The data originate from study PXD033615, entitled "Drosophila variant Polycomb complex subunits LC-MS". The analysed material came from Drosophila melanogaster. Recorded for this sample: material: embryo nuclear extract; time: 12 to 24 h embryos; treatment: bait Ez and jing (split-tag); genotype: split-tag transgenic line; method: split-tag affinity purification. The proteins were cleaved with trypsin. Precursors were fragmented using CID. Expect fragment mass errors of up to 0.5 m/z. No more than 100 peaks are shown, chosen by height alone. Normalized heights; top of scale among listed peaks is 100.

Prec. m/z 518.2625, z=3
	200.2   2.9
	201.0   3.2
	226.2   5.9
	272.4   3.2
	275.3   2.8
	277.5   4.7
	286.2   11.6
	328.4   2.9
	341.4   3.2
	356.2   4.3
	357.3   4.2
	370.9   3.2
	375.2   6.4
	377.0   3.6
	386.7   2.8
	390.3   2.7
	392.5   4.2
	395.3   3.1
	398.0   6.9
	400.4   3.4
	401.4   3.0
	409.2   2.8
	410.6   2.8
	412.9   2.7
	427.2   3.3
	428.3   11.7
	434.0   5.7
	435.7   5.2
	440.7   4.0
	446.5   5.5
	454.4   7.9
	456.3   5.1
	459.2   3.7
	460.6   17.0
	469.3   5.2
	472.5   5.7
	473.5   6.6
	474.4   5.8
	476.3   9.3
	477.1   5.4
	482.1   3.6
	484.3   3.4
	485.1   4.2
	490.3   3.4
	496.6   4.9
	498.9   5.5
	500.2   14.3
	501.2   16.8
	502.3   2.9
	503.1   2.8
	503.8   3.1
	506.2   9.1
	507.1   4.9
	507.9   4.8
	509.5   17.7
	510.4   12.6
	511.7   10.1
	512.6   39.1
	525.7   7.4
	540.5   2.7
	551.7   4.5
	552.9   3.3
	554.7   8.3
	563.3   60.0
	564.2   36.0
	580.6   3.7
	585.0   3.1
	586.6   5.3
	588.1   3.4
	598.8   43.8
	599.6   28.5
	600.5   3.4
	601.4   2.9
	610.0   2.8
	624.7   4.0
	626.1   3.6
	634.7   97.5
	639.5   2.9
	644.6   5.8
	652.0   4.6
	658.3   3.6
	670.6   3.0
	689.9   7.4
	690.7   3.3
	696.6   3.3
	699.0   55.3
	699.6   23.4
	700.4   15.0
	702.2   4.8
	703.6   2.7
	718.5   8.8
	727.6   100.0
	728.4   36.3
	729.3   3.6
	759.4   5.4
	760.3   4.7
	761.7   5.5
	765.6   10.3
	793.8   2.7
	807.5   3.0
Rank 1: VGEAASSASYLRGER
Confidence: very high, 99%
Modifications: none
Formula: C64H105N21O24
Precursor mass error: +1.0 ppm
Intensity explained: 45%
Cleavages seen: 6 of 14
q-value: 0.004
Protein match: GM14617p (Mccc1, Q9V9T5)
Residues: 76-90
Species: Drosophila melanogaster
Neutral mass: 1551.766 Da
Annotation:
476.3: y8^2
563.3: y10^2
598.8: y11^2
634.7: y12^2
699.0: y13^2
727.6: y14^2
286.2: b3
428.3: b5
500.2: y4-NH3
718.5: y14-H2O^2
512.6: precursor-H2O^3